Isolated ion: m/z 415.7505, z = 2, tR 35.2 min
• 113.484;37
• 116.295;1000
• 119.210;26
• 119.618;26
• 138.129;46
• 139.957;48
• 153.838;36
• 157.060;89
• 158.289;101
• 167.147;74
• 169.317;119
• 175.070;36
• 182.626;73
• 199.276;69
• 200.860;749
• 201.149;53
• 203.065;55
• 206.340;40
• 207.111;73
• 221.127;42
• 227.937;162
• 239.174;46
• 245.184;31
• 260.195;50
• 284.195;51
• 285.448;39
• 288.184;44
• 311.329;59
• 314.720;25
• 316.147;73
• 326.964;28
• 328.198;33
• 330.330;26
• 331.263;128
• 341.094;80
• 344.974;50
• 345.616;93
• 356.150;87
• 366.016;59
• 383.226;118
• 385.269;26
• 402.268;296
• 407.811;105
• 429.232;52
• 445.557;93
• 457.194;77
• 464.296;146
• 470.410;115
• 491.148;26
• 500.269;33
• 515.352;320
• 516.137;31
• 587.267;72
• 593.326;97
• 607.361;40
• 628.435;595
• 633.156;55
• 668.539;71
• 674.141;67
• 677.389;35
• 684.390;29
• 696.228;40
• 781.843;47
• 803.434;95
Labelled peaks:
m/z 260.195: y2
m/z 402.268: y4
m/z 515.352: y5
m/z 628.435: y6
m/z 314.720: y6++
m/z 203.065: b2
m/z 316.147: b3
m/z 429.232: b4
m/z 500.269: b5
m/z 684.390: b7
m/z 175.070: a2
Peptide call: SDLLAALK
Estimated confidence: 99%
Mods: none
Chemical formula: C37H67N9O12
Calculated mass: 829.4909 Da
Mass error: -5.4 ppm
Intensity explained: 24%
Cleavages seen: 6 of 7
Order not fixed by the main ion series: S1-D2

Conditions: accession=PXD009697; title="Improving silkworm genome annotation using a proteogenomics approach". The biological material was derived from Bombyx mori. Digestion enzyme: trypsin. Measurements were performed with LTQ Orbitrap as the instrument.